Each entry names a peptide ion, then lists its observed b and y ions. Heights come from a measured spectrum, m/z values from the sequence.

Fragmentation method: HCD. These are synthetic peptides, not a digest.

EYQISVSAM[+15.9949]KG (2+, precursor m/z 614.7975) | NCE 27
BEGIN PEAKS
695.34	999 [y7]
509.24	519 [y5]
808.42	460 [y8]
421.17	340 [b3]
608.31	240 [y6]
936.48	170 [y9]
204.13	100 [y2]
293.11	100 [b2]
351.17	90 [y3]
422.21	90 [y4]
468.74	90 [y9^2]
534.26	60 [b4]
621.29	30 [b5]
550.28	20 [y10^2]
348.17	10 [y7^2]
END PEAKS

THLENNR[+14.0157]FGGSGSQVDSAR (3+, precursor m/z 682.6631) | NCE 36
BEGIN PEAKS
904.44	999 [y17^2]
847.90	549 [y16^2]
239.11	490 [b2]
333.19	240 [y3]
783.37	160 [y15^2]
352.20	100 [b3]
1020.47	100 [y11]
175.12	90 [y1]
1167.54	70 [y12]
726.35	50 [y14^2]
819.40	50 [y8]
246.16	20 [y2]
547.28	20 [y5]
762.37	20 [y7]
963.45	20 [y10]
448.22	10 [y4]
481.24	10 [b4]
675.34	10 [y6]
750.35	10 [b14^2]
END PEAKS

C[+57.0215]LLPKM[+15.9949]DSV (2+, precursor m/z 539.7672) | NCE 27
BEGIN PEAKS
692.33	999 [y6]
274.12	799 [b2]
805.41	509 [y7]
387.21	410 [b3]
481.23	110 [b8^2]
961.45	80 [b8]
205.12	60 [y2]
118.09	50 [y1]
403.21	50 [y7^2]
874.42	50 [b7]
437.71	40 [b7^2]
595.28	40 [y5]
346.67	30 [y6^2]
918.50	30 [y8]
759.39	20 [b6]
END PEAKS

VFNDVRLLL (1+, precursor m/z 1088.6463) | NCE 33
BEGIN PEAKS
613.44	999 [y5]
731.38	160 [b6]
476.21	150 [b4]
957.55	70 [b8]
514.37	60 [y4]
247.14	50 [b2]
844.47	50 [b7]
575.28	40 [b5]
361.19	30 [b3]
842.51	10 [y7]
END PEAKS

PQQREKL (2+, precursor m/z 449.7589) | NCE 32
BEGIN PEAKS
801.46	999 [y6]
673.40	769 [y5]
384.21	470 [b6^2]
226.12	320 [b2]
767.42	160 [b6]
545.34	110 [y4]
639.32	110 [b5]
401.23	90 [y6^2]
260.20	70 [y2]
510.28	60 [b4]
132.10	50 [y1]
354.18	40 [b3]
320.16	30 [b5^2]
389.24	20 [y3]
END PEAKS

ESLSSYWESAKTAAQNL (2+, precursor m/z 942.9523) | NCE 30
BEGIN PEAKS
1218.61	999 [y11]
903.49	739 [y9]
1032.53	729 [y10]
246.14	689 [y2]
745.42	619 [y7]
217.08	410 [b2]
816.46	340 [y8]
1468.71	330 [y13]
1381.67	320 [y12]
330.17	290 [b3]
374.20	250 [y3]
853.37	210 [b7]
1555.74	210 [y14]
982.42	200 [b8]
417.20	180 [b4]
1511.70	170 [b14]
1369.63	150 [b12]
132.10	140 [y1]
1440.66	130 [b13]
667.29	110 [b6]
445.24	100 [y4]
617.33	100 [y6]
756.35	100 [b14^2]
504.23	70 [b5]
1069.45	70 [b9]
1639.76	70 [b15]
516.28	60 [y5]
1140.48	60 [b10]
END PEAKS

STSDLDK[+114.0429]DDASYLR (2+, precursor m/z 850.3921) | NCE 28
BEGIN PEAKS
1196.55	999 [y9]
839.39	789 [y7]
1081.53	619 [y8]
756.35	609 [y12^2]
391.15	420 [b4]
609.34	390 [y5]
724.36	390 [y6]
538.30	290 [y4]
1309.64	250 [y10]
655.32	240 [y10^2]
189.09	220 [b2]
175.12	210 [y1]
712.84	200 [y11^2]
451.27	170 [y3]
288.20	160 [y2]
598.78	160 [y9^2]
1424.67	160 [y11]
861.39	130 [b7]
1511.70	120 [y12]
541.27	110 [y8^2]
619.26	110 [b6]
504.23	100 [b5]
806.88	100 [y13^2]
976.42	80 [b8]
1091.45	70 [b9]
1162.49	60 [b10]
1249.52	50 [b11]
END PEAKS

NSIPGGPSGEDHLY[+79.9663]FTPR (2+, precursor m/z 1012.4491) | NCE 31
BEGIN PEAKS
855.37	999 [y15^2]
1013.46	210 [y7]
202.08	150 [b2]
315.17	120 [b3]
778.33	100 [y13^2]
272.17	90 [y2]
1709.73	80 [y15]
749.82	70 [y12^2]
763.32	60 [y5]
373.22	50 [y3]
520.29	50 [y4]
876.40	40 [y6]
1128.49	40 [y8]
1314.55	40 [y10]
175.12	30 [y1]
911.91	30 [y16^2]
701.30	10 [y11^2]
955.43	10 [y17^2]
1257.53	10 [y9]
1498.64	10 [y12]
1555.66	10 [y13]
END PEAKS

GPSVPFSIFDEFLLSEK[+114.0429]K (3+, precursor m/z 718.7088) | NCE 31
BEGIN PEAKS
907.47	999 [y14^2]
605.33	889 [y4]
718.41	889 [y5]
242.11	340 [b3]
831.49	320 [y6]
389.25	250 [y2]
341.18	210 [b4]
155.08	170 [b2]
518.29	150 [y3]
978.56	150 [y7]
1369.70	130 [y10]
1176.56	120 [b11]
1222.63	120 [y9]
785.42	100 [b8]
1107.60	80 [y8]
147.11	60 [y1]
359.71	60 [y5^2]
1323.63	60 [b12]
1569.82	60 [y12]
957.01	50 [y15^2]
685.35	40 [y10^2]
858.95	40 [y13^2]
489.78	30 [y7^2]
672.34	30 [b7]
1047.51	30 [b10]
416.25	20 [y6^2]
932.49	20 [b9]
1482.78	20 [y11]
585.30	10 [b6]
741.90	10 [y11^2]
1436.71	10 [b13]
END PEAKS